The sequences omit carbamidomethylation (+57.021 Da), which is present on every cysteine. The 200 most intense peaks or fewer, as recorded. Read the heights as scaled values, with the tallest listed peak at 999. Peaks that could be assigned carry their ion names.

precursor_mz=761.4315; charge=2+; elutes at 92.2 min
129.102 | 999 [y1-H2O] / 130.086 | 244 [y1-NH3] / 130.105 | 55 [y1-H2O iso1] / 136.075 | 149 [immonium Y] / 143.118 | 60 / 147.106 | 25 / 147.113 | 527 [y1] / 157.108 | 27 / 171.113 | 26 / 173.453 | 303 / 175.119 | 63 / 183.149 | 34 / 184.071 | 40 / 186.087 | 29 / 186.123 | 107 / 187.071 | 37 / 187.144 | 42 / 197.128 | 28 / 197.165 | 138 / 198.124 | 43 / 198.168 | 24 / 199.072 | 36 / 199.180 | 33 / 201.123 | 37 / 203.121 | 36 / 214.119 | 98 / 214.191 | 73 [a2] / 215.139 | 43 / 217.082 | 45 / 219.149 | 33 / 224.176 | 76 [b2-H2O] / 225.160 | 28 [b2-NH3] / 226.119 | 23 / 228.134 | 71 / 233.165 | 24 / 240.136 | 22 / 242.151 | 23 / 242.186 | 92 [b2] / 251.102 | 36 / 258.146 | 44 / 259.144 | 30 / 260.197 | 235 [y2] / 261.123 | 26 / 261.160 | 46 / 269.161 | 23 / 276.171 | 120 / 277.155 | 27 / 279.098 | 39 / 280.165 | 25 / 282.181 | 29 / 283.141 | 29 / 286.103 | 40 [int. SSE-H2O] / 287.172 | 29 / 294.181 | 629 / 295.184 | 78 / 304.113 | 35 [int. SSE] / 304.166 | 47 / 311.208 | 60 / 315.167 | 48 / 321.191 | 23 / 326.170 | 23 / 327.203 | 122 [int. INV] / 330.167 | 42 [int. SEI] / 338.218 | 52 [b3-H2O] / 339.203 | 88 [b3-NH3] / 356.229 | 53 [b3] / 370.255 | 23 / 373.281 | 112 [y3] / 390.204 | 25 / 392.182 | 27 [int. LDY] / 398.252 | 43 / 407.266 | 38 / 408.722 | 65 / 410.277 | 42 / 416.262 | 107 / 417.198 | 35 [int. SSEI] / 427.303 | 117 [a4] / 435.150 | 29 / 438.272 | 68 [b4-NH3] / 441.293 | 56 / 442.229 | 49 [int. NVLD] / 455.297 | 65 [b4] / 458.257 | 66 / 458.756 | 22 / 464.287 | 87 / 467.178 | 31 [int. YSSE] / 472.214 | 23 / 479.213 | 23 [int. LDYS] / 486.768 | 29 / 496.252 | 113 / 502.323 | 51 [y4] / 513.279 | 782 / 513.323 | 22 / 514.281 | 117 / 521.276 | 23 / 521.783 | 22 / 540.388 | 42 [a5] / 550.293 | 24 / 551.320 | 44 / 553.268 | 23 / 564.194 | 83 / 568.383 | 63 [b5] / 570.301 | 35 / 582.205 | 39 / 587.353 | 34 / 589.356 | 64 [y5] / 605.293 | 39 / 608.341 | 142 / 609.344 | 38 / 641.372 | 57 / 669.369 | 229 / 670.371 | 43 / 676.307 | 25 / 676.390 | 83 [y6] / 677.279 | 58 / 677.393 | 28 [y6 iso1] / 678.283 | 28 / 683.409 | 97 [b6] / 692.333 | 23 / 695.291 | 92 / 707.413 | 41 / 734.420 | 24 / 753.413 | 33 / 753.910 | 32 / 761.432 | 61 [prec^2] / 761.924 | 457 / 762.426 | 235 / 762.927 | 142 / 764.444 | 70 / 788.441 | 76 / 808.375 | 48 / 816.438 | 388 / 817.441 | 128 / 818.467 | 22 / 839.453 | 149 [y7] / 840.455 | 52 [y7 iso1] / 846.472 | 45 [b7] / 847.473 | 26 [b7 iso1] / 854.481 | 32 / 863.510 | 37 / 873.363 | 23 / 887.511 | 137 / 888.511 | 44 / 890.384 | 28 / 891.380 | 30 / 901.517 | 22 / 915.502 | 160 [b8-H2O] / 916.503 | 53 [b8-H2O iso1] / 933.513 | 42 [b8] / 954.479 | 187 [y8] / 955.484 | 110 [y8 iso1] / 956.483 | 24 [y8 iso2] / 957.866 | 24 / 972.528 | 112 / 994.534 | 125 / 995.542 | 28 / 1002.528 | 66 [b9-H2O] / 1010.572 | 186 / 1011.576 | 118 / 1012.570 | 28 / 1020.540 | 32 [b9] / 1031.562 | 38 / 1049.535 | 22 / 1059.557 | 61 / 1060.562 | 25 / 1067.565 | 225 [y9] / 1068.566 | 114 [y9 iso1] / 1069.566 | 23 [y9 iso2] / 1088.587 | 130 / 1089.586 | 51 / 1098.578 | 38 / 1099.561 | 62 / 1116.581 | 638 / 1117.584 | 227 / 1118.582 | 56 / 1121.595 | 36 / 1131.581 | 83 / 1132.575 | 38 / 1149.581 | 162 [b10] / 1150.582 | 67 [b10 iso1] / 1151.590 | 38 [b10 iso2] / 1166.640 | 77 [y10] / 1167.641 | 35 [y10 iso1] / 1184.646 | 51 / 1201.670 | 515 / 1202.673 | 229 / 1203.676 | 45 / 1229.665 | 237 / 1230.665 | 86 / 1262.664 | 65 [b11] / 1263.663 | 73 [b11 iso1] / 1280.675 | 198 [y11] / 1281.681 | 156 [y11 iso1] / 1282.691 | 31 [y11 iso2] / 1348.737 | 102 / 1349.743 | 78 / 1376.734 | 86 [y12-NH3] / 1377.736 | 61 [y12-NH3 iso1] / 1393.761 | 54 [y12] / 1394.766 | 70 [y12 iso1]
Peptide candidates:
1. KINVLDYSSEILK (almost certain)
PTMs: none | Chemical formula: C69H116N16O22 | Calculated monoisotopic mass: 1520.8450 Da | Precursor mass error: +2.3 ppm | Share of listed intensity explained: 36%
Another precursor seems to contribute: RLGADGVFVGSGIFK (2+), giving y2 294.18, b4 398.25, y3 407.27, y4 464.29, b5 513.28, y5 551.32, b6 570.30, y6 608.34, b7 669.37, y7 707.41, b8 816.44, y8 854.48, b10 972.53, y10 1010.57, b11 1059.56, b12 1116.58, b13 1229.67

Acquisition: Sample species: Fusobacterium nucleatum subsp. nucleatum ATCC 23726. Experimental condition: strain: ATCC 23726; material: cells; genome: NZ_CP028109.1. Protein cleavage by trypsin. Instrument: Orbitrap Fusion; fragmentation: HCD.